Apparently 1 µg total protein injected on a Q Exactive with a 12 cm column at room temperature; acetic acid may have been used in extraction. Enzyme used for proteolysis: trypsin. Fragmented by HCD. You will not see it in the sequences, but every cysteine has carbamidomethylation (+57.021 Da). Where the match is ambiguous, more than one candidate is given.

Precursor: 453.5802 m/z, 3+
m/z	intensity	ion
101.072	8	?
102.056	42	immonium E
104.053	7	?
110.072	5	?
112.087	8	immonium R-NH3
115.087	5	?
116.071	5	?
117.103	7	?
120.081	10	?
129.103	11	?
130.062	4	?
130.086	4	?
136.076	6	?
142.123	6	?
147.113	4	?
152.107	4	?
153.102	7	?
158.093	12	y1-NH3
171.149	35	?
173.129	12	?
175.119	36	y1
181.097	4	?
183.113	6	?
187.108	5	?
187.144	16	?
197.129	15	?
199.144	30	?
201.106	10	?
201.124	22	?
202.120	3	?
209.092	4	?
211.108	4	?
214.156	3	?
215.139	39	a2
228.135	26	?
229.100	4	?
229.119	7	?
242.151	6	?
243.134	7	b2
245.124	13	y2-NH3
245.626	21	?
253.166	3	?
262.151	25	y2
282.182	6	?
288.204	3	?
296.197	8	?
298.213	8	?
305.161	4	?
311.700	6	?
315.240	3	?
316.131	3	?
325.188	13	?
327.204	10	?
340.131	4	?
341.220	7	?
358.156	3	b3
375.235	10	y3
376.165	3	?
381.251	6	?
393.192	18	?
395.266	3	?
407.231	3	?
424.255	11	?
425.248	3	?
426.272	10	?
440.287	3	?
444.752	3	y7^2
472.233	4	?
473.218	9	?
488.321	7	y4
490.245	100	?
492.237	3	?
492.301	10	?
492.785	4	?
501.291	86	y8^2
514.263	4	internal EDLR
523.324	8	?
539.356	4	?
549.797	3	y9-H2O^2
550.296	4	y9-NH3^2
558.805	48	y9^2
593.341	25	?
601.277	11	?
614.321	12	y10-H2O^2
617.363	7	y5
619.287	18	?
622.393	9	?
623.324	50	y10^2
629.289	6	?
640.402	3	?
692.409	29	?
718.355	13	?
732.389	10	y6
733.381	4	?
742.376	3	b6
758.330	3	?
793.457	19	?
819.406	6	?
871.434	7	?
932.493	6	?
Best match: LEDLRDEILSR [99%]
Modifications: none; Monoisotopic mass: 1357.7201 Da; Precursor error: -1.0 ppm; Intensity explained: 36%; Precursor neutral mass: 1357.719 Da
Likely interfering peptide: VVVQLTVEPMSR (3+), giving b2 199.144, b3 298.213, y3 393.192, b4 426.272, y4 490.245, b5 539.356, y5 619.287, b6 640.402, y6 718.355, y7 819.406, y8 932.493